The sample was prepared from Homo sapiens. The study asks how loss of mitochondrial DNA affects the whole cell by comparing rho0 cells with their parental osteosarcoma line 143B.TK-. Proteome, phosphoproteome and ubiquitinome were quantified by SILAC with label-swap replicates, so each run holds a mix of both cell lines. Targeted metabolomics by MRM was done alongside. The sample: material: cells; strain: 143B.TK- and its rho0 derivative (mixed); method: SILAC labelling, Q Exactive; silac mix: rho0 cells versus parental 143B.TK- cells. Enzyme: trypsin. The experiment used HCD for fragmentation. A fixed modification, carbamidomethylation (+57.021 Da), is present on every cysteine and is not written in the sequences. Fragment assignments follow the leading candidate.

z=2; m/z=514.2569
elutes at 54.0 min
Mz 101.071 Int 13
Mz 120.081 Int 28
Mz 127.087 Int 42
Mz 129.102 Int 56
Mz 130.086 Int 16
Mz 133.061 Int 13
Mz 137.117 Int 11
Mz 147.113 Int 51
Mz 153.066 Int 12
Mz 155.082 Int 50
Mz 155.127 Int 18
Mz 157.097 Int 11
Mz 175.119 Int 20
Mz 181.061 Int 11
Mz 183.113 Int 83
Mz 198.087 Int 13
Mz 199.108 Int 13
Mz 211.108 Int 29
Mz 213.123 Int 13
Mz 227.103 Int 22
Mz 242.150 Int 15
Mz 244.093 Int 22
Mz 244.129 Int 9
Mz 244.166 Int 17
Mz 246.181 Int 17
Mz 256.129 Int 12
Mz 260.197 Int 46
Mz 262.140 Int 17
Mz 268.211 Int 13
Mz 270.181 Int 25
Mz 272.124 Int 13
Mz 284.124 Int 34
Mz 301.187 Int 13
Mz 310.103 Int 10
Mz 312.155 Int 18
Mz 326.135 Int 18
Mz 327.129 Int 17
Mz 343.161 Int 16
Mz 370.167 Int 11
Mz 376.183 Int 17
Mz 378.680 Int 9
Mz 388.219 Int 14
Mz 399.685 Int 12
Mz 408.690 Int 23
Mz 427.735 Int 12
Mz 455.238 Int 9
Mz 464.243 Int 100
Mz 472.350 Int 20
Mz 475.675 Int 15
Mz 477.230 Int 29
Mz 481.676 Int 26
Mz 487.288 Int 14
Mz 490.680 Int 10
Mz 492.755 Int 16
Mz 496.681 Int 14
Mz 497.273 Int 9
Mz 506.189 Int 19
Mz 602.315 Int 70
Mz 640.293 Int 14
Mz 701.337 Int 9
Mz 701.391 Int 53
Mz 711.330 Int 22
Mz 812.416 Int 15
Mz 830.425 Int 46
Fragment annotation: 129.10 y1-H2O, 130.09 y1-NH3, 147.11 y1, 198.09 b2, 244.13 internal VSG, 244.17 y2, 301.19 y3, 327.13 b3, 388.22 y4, 455.24 y9-H2O²⁺, 464.24 y9²⁺, 487.29 y5, 602.32 y6, 640.29 b6, 812.42 y8-H2O, 830.43 y8
Peptide call: [Carbamyl]-GPEVDVSGPK (99%)
Modified residues: carbamylation on the N-terminus
Precursor error: +1.0 ppm
Intensity explained: 32%
Bond coverage: 9 of 9
Protein match: Neuroblast differentiation-associated protein AHNAK (AHNAK, Q09666)
Location: 3331-3340
Precursor neutral mass: 1026.499 Da
Order not shown by the fragments: none